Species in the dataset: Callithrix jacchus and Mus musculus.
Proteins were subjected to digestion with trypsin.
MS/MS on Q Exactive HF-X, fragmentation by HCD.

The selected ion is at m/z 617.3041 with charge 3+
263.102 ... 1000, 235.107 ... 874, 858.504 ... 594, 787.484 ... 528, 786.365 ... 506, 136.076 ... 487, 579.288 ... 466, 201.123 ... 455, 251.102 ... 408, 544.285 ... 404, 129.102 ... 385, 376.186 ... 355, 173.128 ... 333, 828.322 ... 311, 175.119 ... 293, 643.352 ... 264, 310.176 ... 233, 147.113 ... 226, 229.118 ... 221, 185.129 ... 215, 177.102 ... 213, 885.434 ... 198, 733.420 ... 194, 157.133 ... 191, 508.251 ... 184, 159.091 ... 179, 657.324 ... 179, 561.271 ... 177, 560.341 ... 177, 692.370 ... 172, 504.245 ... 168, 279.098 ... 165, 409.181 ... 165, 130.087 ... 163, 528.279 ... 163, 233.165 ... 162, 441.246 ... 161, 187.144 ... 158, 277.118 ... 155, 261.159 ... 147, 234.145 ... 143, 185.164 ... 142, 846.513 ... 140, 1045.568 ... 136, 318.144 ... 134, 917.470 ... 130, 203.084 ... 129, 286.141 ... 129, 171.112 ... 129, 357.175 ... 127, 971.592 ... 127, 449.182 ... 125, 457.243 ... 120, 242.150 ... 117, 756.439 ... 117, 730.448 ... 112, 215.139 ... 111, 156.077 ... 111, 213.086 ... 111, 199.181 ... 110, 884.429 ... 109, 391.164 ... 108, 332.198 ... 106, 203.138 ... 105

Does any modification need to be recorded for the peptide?
Yes, list deamidation on N1.

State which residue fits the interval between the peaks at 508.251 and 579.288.
The step is 71.037; alanine (A) has residue mass 71.037 and matches it.

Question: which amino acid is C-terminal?
Residue: lysine (K).

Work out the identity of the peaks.
786.365 (y6), 136.076 (immonium Y), 579.288 (b6), 129.102 (y1-H2O), 310.176 (y2), 147.113 (y1), 885.434 (y7), 508.251 (b5), 657.324 (y5), 692.370 (b7), 409.181 (b4), 130.087 (y1-NH3), 528.279 (y4), 286.141 (internal LGD), 357.175 (internal ALGD), 457.243 (y3), 242.150 (internal ALG)

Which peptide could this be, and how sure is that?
{"N[+0.9840]HGVVALGDTVEEAFYK": "98%"}

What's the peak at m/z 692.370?
Identity of m/z 692.370: b7 - the first 7 residues (NHGVVAL), charge 1+.